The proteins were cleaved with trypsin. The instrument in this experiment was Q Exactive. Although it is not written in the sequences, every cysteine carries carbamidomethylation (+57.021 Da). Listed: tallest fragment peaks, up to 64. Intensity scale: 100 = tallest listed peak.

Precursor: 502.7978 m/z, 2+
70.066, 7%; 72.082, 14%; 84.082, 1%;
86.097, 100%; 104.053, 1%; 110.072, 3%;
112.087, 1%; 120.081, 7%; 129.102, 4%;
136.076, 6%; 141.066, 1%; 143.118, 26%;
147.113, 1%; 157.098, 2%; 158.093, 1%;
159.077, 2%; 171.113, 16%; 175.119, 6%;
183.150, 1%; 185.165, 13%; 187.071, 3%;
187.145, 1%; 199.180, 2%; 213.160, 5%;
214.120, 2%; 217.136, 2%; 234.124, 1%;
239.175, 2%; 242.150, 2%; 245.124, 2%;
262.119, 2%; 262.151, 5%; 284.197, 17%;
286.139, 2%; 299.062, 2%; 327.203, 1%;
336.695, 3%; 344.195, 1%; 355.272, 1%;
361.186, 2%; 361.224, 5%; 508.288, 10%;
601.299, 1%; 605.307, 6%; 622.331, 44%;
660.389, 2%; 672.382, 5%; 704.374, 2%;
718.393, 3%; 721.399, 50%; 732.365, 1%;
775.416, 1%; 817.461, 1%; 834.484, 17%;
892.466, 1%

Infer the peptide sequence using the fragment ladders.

With m/z 502.7978 and charge 2+, the precursor has a neutral mass of 1003.581 Da.

Reading the y ions from the C-terminus, with water plus a proton (19.018) as the start:
y1 175.119: +156.101 = R
y2 262.151: +87.032 = S
y3 361.224: +99.073 = V
y4 508.288: +147.064 = F
y5 622.331: +114.043 = N
y6 721.399: +99.068 = V
y7 834.484: +113.085 = L/I
Difference between MH+ and the last y ion: 170.10 = a gap that could be A + V, or G + L/I

b-ion series, N-terminus onward, starting at 1.007 (a proton):
b2 171.113: +170.106 = a gap that could be A + V, or G + L/I
b3 284.197: +113.084 = L/I

Sequence with mass gaps: <170.106>LVNFVSR. L = Leu or Ile.

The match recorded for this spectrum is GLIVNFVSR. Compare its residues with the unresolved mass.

GL accounts for the 170.106 gap (calc. 170.106).
Total: 1003.581 Da calculated, 1003.581 Da from the precursor.

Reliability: 99%
Fragment assignments:
* 86.10 = immonium L/I
* 721.40 = y6
* 622.33 = y5
* 143.12 = a2
* 284.20 = b3
* 834.48 = y7
* 171.11 = b2
* 72.08 = immonium V
* 185.17 = int. IV-CO
* 508.29 = y4
* 120.08 = immonium F
* 605.31 = y5-NH3
* 175.12 = y1
* 213.16 = int. IV
* 361.22 = y3
* 262.15 = y2
* 361.19 = int. VNF
* 704.37 = y6-NH3
* 214.12 = int. VN
* 245.12 = y2-NH3
* 262.12 = int. NF
* 327.20 = int. IVN
* 344.20 = y3-NH3
* 817.46 = y7-NH3
* 158.09 = y1-NH3
* 112.09 = immonium R-NH3
* 234.12 = int. NF-CO